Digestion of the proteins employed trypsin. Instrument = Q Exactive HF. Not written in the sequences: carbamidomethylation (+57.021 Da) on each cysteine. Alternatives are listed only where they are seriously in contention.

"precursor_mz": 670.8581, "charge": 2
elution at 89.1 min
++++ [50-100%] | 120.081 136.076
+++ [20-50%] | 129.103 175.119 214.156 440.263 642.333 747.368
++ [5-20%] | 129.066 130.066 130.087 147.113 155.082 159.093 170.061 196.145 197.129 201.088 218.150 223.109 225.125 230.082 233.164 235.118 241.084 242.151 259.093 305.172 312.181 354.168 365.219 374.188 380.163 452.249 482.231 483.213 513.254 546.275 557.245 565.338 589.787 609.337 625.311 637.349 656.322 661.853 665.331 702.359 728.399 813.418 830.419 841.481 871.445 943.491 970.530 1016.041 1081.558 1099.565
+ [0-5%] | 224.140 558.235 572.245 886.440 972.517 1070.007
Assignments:
imm F: 120.081
y1-H2O: 129.103
y1-NH3: 130.087
imm Y: 136.076
y1: 147.113
a2: 214.156
y2: 218.150
b2-H2O: 224.140
b2-NH3: 225.125
int EE-H2O: 241.084
b2: 242.151
int EE: 259.093
b3-NH3: 354.168
y3: 365.219
y4: 452.249
b4-H2O: 482.231
b4-NH3: 483.213
y5: 565.338
prec-H2O++: 661.853
y6: 728.399
y7: 841.481
y8: 970.530
y9-H2O: 1081.558
y9: 1099.565
Rank 1: QIEELYLSFAK [99%]
Modified residues: none
Elemental formula: C63H97N13O19
Calculated mass: 1339.7024 Da
Matched intensity: 50%
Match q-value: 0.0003
Order not shown by the fragments: Q1-I2